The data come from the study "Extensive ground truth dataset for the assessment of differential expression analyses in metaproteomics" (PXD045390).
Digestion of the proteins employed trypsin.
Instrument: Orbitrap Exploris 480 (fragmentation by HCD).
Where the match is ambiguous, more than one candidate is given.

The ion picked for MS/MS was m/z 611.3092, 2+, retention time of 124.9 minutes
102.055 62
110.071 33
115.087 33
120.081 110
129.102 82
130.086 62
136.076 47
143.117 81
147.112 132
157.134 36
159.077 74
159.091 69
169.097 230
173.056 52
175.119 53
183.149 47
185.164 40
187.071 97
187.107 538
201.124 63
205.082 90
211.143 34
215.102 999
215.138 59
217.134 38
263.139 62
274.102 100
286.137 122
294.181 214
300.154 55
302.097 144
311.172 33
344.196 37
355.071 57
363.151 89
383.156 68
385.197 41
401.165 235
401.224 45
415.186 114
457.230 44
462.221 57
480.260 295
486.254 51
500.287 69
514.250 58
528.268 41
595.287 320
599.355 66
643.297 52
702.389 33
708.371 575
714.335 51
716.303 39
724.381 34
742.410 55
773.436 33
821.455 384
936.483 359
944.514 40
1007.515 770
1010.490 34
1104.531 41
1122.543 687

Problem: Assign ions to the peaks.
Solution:
- 120.08: imm. F
- 129.10: y1-H2O
- 130.09: y1-NH3
- 147.11: y1
- 159.08: DA-CO internal
- 159.09: imm. W
- 187.07: DA internal
- 187.11: a2
- 215.10: b2
- 286.14: b3
- 294.18: y2
- 300.15: ADI internal
- 302.10: DAD internal
- 383.16: b4-H2O
- 401.17: b4
- 457.23: DILD internal
- 480.26: y3
- 486.25: a5
- 514.25: b5
- 595.29: y4
- 708.37: y5
- 821.46: y6
- 936.48: y7
- 1007.52: y8
- 1104.53: y9-H2O
- 1122.54: y9

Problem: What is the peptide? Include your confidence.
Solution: VDADILDWFK, 99%

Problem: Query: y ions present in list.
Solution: y1, y2, y3, y4, y5, y6, y7, y8 and y9.

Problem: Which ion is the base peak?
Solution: The signal at m/z 215.102 is annotated b2: the first 2 residues (VD), charge 1+.

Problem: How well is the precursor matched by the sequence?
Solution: With a calculated m/z of 611.3111, the error comes to -3.2 ppm.

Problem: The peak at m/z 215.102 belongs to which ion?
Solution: m/z: 215.102 | Ion: b2 | Description: the first 2 residues (VD), charge 1+